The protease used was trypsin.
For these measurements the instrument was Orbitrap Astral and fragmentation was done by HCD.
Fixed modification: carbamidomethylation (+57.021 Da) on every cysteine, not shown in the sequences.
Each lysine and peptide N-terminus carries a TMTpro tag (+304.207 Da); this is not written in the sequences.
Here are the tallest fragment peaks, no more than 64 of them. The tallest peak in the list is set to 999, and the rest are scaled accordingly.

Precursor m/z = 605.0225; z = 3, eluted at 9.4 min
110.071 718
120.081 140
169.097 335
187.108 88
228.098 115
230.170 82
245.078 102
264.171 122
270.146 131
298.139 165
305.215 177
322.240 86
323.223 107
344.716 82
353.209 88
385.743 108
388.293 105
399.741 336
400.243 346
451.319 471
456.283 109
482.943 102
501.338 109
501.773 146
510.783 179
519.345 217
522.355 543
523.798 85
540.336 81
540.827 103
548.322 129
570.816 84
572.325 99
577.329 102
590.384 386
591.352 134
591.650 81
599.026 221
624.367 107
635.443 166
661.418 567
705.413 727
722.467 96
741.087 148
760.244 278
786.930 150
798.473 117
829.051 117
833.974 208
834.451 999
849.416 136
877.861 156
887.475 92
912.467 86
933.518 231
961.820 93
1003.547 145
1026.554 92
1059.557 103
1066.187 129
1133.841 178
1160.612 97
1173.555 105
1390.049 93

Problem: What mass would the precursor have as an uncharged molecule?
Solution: That works out to 1812.046 Da: (m/z − 1.00728) × 3.

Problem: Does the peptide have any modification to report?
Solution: Nope.

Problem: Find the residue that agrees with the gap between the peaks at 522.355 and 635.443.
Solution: Difference 113.088, in line with leucine or isoleucine (L/I) (residue mass 113.084).

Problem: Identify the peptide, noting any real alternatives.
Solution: TLADEVSASLAK (prob. 0.99)

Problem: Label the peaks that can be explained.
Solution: 834.451 (b5), 705.413 (b4), 522.355 (y2), 451.319 (y1), 590.384 (b3), 933.518 (b6), 599.026 (precursor-H2O(3+)), 519.345 (b2), 305.215 (intact tag), 635.443 (y3), 501.338 (b2-H2O), 1160.612 (b9-H2O), 722.467 (y4)

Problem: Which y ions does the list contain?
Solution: y1, y2, y3 and y4.